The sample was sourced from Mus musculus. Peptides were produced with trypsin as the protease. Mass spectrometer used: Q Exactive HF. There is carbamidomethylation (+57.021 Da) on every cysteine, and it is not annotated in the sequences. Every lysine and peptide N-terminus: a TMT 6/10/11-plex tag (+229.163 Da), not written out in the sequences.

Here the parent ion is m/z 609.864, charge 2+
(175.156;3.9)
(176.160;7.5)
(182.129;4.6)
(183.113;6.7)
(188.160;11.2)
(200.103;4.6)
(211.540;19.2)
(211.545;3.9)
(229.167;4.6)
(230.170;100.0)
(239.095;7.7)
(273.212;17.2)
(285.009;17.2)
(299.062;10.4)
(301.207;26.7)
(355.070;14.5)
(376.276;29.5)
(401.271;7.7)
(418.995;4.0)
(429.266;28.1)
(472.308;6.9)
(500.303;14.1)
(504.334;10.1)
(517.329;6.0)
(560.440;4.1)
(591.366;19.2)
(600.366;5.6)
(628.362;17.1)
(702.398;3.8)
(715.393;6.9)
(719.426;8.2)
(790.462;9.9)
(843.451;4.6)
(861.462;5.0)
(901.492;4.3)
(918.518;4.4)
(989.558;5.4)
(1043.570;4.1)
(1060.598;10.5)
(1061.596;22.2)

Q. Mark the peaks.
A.
- 376.276: y1 +K
- 504.334: y2 +Q
- 591.366: y3 +S
- 719.426: y4 +Q
- 790.462: y5 +A
- 918.518: y6 +Q
- 301.207: b1 +A
- 429.266: b2 +Q
- 500.303: b3 +A
- 628.362: b4 +Q
- 715.393: b5 +S
- 843.451: b6 +Q
- 702.398: y4-NH3
- 901.492: y6-NH3
- 273.212: a1
- 401.271: a2
- 472.308: a3
- 600.366: a4
- 200.103: int. QA
- 230.170: intact tag

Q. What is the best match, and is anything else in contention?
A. AQAQSQK
Confidence: high